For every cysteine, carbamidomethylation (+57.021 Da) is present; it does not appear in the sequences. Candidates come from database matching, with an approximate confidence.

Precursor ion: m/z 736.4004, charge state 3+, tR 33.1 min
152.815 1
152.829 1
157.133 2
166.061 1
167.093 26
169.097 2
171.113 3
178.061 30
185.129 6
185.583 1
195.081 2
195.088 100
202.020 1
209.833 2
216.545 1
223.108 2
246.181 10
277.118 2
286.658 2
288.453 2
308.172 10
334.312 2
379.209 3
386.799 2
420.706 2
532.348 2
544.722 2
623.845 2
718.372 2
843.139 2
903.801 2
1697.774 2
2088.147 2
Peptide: GHLAVFEEALENVRPAVEVK
Confidence: 60%
Fragment annotation: LA-CO internal at 157.133; a2 at 167.093; PA internal at 169.097; AV internal at 171.113; LA internal at 185.129; b2 at 195.088; y2 at 246.181; FE internal at 277.118; b3 at 308.172; b4 at 379.209

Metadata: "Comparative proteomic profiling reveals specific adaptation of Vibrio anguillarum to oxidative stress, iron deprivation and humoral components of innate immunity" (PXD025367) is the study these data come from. Taxonomy: Vibrio anguillarum. Enzyme: trypsin. Instrument and fragmentation method: Q Exactive, HCD.